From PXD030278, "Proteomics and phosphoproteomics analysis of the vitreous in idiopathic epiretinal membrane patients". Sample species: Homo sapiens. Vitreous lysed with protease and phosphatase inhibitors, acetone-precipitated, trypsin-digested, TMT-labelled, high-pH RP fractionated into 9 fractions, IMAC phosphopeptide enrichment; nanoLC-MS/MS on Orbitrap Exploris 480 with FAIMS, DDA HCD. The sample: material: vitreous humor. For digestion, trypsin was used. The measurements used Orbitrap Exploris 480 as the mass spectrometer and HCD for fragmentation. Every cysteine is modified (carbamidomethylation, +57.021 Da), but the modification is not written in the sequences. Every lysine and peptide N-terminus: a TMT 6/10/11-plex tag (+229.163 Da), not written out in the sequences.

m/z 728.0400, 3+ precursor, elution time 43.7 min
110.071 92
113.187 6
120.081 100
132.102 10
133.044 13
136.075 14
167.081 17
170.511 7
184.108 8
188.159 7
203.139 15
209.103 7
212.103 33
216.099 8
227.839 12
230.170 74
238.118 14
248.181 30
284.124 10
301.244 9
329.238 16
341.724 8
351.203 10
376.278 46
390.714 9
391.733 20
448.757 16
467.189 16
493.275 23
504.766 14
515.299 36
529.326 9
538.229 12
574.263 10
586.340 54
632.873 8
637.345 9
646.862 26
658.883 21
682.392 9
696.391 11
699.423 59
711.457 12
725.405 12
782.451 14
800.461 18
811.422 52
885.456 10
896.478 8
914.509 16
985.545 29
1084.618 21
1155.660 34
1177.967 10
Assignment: VADALTNAVAHVDDM[+15.9949]PNAL (moderate); VADALTNAVAHVDDMP[+15.9949]NAL (very low)
Protein: Hemoglobin subunit alpha (HBA1, P69905) | Protein's organism: Homo sapiens | Neutral mass: 2181.098 Da
Interpreted peaks, taking the likeliest candidate: 132.10 (y(1)) | 203.14 (y(2)) | 329.24 (b(1)) | 515.30 (b(3)) | 586.34 (b(4)) | 699.42 (b(5)) | 800.46 (b(6)) | 914.51 (b(7)) | 985.55 (b(8)) | 1084.62 (b(9)) | 1155.66 (b(10)) | 646.86 (b(11)^2) | 696.39 (b(12)^2) | 811.42 (b(14)^2) | 782.45 (b(6)-H2O) | 301.24 (a(1)) | 184.11 (int(PN-CO)) | 209.10 (int(AH)) | 212.10 (int(PN)) | 216.10 (int(TN)) | 467.19 (int(HVDD)) | 110.07 (imm H) | 230.17 (intact tag)